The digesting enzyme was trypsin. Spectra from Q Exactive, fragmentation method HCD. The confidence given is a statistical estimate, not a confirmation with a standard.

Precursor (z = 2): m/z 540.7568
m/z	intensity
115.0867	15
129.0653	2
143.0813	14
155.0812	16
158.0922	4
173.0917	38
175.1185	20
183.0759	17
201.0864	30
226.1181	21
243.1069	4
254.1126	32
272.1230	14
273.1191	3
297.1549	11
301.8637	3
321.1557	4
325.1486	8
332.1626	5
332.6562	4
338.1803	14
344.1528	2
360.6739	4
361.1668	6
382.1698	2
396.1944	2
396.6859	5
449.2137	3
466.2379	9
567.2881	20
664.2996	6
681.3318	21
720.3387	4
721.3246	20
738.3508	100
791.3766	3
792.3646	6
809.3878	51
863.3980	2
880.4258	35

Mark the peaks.
738.3508 -> y6; 809.3878 -> y7; 173.0917 -> a2; 880.4258 -> y8; 254.1126 -> b3-H2O; 201.0864 -> b2; 681.3318 -> y5; 567.2881 -> y4; 721.3246 -> y6-NH3; 175.1185 -> y1; 183.0759 -> b2-H2O; 115.0867 -> int(AA-CO); 143.0813 -> int(AA); 338.1803 -> y2; 272.1230 -> b3; 466.2379 -> y3; 325.1486 -> b4-H2O; 792.3646 -> y7-NH3; 361.1668 -> y6-NH3 2+; 664.2996 -> y5-NH3; 396.6859 -> y7-NH3 2+; 332.1626 -> y5-H2O 2+; 332.6562 -> y5-NH3 2+; 243.1069 -> int(AGN); 720.3387 -> y6-H2O; 321.1557 -> y2-NH3; 360.6739 -> y6-H2O 2+; 158.0922 -> y1-NH3; 449.2137 -> y3-NH3; 273.1191 -> int(GNT); 791.3766 -> y7-H2O; 396.1944 -> y7-H2O 2+; 129.0653 -> int(AG); 863.3980 -> y8-NH3; 344.1528 -> int(NTQ); 382.1698 -> b5-H2O

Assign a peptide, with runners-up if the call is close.
EAAAGNTQYR - secure